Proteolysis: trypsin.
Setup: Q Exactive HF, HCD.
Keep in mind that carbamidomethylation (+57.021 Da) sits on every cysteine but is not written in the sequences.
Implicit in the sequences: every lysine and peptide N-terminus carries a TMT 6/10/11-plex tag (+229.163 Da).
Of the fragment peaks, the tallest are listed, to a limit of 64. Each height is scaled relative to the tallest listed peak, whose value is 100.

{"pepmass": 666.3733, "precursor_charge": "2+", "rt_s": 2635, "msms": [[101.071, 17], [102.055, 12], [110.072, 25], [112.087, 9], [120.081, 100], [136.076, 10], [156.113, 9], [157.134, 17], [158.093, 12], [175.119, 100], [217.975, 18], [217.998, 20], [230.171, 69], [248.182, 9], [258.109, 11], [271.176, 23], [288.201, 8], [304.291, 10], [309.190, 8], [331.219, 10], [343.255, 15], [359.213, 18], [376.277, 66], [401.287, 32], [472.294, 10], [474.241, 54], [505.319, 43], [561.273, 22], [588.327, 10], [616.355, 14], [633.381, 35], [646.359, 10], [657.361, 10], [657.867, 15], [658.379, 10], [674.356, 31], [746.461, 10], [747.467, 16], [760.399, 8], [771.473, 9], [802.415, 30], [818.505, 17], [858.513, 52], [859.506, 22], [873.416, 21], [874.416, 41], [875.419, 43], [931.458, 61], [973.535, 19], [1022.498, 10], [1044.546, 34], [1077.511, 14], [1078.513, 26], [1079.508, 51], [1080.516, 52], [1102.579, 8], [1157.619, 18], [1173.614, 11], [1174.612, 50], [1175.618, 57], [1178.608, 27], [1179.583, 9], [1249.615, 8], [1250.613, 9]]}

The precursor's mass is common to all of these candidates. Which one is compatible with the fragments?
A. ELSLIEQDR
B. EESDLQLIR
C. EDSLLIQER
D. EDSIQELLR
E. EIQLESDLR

D, sequence EDSIQELLR. Matched fragment ions of the b and y series: 5 for A, 8 for B, 10 for C, 14 for D and 7 for E.

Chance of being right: 99%
Peak annotations: 175.12 -> y1 +R, 288.20 -> y2 +L, 401.29 -> y3 +L, 771.47 -> y6 +IQE, 858.51 -> y7 +S, 973.54 -> y8 +D, 359.21 -> b1 +E, 474.24 -> b2 +D, 561.27 -> b3 +S, 674.36 -> b4 +I, 802.42 -> b5 +Q, 931.46 -> b6 +E, 1044.55 -> b7 +L, 1157.62 -> b8 +L, 158.09 -> y1-NH3, 271.18 -> y2-NH3, 331.22 -> a1, 646.36 -> a4, 657.36 -> precursor-H2O++, 101.07 -> Imm-Q, 102.06 -> Imm-E, 112.09 -> Imm-R-NH3, 230.17 -> cleaved tag, 657.87 -> precursor-H2O++ 13C
Probably mixed in: IEDGNDFGVAIQEK (3+, m/z 665.03): 376.28 -> y1, 472.29 -> b2, 505.32 -> y2, 633.38 -> y3, 746.46 -> y4, 873.42 -> b6, 1077.51 -> b8